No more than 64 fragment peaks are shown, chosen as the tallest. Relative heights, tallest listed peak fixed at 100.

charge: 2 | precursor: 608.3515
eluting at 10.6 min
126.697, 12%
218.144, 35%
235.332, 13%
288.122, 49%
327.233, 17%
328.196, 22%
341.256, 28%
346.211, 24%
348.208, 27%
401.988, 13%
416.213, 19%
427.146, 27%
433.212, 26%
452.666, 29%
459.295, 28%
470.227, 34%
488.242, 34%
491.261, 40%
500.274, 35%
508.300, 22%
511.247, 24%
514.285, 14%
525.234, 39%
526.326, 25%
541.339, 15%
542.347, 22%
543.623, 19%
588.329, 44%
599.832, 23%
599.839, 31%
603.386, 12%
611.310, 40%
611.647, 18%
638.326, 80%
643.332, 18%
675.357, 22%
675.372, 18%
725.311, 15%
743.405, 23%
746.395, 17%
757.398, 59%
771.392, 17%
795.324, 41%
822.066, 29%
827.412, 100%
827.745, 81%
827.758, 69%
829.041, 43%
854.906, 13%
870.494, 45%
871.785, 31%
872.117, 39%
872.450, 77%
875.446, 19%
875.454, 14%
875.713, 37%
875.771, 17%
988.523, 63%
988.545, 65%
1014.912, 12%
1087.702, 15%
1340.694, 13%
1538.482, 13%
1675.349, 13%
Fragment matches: 346.211 is y3, 459.295 is y4, 588.329 is y5, 675.372 is y6, 746.395 is y7, 875.446 is y8, 988.523 is y9, 341.256 is b3, 541.339 is b5, 757.398 is b7, 870.494 is b8, 328.196 is y3-H2O, 491.261 is b9-NH3++, 599.839 is parent-NH3++, 288.122 is int EAS
Putative IDs:
* KVIEASEIQAK (confident, 99%)
Precursor mass error: +1.1 ppm
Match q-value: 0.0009
Observed mass: 1214.688 Da

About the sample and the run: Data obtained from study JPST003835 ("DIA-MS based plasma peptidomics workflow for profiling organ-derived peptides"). Organism(s): Mus musculus. The sample: material: kidney; extract: endogenous peptide extract. Protease: none. Measured on timsTOF HT.